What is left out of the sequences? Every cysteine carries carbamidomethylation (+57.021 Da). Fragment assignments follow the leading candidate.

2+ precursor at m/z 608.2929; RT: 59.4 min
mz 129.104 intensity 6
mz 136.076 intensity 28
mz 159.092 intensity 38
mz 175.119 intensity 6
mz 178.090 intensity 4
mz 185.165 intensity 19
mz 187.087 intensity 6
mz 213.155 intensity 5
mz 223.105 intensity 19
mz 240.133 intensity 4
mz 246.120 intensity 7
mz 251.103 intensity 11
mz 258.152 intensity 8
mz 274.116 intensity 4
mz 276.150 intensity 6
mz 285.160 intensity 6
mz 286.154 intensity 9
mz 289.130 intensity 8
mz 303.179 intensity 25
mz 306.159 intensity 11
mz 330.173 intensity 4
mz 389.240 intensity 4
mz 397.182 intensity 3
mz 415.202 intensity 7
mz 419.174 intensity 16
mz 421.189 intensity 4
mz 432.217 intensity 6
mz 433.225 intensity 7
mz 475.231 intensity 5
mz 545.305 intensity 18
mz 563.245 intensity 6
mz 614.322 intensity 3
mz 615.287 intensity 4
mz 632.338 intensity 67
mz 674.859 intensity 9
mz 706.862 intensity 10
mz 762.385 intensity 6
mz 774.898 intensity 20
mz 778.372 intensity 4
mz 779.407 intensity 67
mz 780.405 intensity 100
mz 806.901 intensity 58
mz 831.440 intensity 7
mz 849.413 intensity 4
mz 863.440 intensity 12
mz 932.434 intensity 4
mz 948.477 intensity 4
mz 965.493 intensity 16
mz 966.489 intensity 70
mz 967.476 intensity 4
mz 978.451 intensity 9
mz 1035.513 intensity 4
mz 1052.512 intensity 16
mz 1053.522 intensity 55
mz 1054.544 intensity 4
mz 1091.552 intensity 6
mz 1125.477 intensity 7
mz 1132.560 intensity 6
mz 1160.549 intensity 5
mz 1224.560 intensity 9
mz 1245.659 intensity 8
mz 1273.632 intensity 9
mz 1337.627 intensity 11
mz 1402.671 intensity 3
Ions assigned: y1 = 175.119, y2 = 303.179, y3 = 432.217, y4 = 545.305, y5 = 632.338, y6 = 779.407, y7 = 965.493, y8 = 1052.512, b2 = 251.103, y2-NH3 = 286.154, y5-H2O = 614.322, y6-NH3 = 762.385, b3-H2O = 419.174, a2 = 223.105, int SWF = 421.189, imm(Y) = 136.076, imm(W) = 159.092
Match: YSWFSLEQR 99%
Formula: C57H78N14O16; Cleavages seen: 8 of 8; Neutral mass: 1214.571 Da; Stretches of unproven order: none

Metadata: Origin (species): Cyprinus carpio. Sample details: material: skin mucus; treatment: Ichthyophthirius multifiliis exposure by cohabitation; time: 9 days post-exposure; group: exposed 9 days. Digestion: trypsin. MS/MS acquired on TripleTOF 5600.